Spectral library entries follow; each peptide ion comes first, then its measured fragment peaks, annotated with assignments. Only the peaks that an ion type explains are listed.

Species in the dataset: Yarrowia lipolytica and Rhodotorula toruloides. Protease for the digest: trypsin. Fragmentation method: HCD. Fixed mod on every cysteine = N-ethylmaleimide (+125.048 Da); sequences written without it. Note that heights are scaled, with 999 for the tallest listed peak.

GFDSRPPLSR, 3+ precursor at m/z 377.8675
112.086 16 imm R-NH3
120.080 588 imm F
158.092 34 y1-NH3+
175.118 102 y1+
177.101 503 a2+
205.096 50 b2+
244.139 42 y2-H2O+
245.123 21 y2-NH3+
285.173 70 y5++
354.708 18 y6-NH3++
359.166 74 internal DSR
397.734 47 y7-H2O++
406.739 888 y7++
455.248 129 y8-H2O++
455.742 36 y8-NH3++
464.253 999 y8++
472.286 66 y4+
552.315 19 y5-NH3+
563.255 22 b5+
569.339 301 y5+
Match confidence: 0.99

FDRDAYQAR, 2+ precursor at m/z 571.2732
112.086 39 imm R-NH3
120.080 294 imm F
136.075 69 imm Y
157.108 39 y1-H2O+
158.092 105 y1-NH3+
175.118 247 y1+
229.129 60 y2-NH3+
235.108 59 a2+
263.102 49 b2+
374.215 53 y3+
419.205 92 b3+
431.712 66 y7-NH3++
440.225 999 y7++
534.230 189 b4+
537.278 88 y4+
562.269 139 precursor-H2O++
562.760 325 precursor-NH3++
605.268 59 b5+
608.315 249 y5+
705.324 107 y6-H2O+
723.341 291 y6+
768.329 155 b6+
862.410 116 y7-NH3+
896.390 192 b7+
939.429 148 a8+
967.423 173 b8+
977.442 166 y8-NH3+
Match confidence: 0.99

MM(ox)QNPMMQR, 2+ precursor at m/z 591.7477
175.118 147 y1+
215.084 83 b2-CH4SO+
243.107 33 internal QN
276.100 64 internal M(ox)Q
279.083 352 b2+
303.177 129 y2+
343.145 68 b3-CH4SO+
390.145 56 internal M(ox)QN
407.142 93 b3+
434.217 138 y3+
493.187 46 a4+
494.229 65 y8-CH4SO++
504.164 45 b4-NH3+
517.714 57 y8-NH3++
521.186 108 b4+
526.227 136 y8++
559.749 250 precursor-CH4SO++
565.258 57 y4+
583.230 51 precursor-NH3++
662.312 999 y5+
776.354 484 y6+
887.388 131 y7-NH3+
904.413 876 y7+
1051.454 39 y8+
Match confidence: 0.98

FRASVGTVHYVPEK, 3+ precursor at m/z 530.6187
110.070 402 imm H
120.079 44 imm F
129.101 288 y1-H2O+
130.085 272 y1-NH3+
136.074 51 imm Y
147.111 388 y1+
199.106 54 internal PE-CO
227.101 137 internal PE
258.143 54 y2-H2O+
276.153 57 y2+
287.149 58 b2-NH3+
301.128 86 internal HY
351.189 42 b7-H2O++
373.207 601 y3+
386.702 617 y6++
400.197 110 internal VHY
436.236 67 y7++
469.255 57 b9-H2O++
472.276 155 y4+
478.258 892 b9++
524.615 592 precursor-H2O+++
550.786 49 b10-H2O++
559.790 999 b10++
561.312 43 b5+
609.324 999 b11++
618.335 100 b6+
635.340 390 y5+
643.840 51 y12++
691.388 75 a7+
701.371 176 b7-H2O+
713.368 63 b13-H2O++
719.382 362 b7+
722.372 498 b13++
772.400 325 y6+
790.457 310 a8+
800.433 49 b8-H2O+
818.452 808 b8+
955.512 80 b9+
1118.565 50 b10+
1217.645 78 b11+
Match confidence: 0.99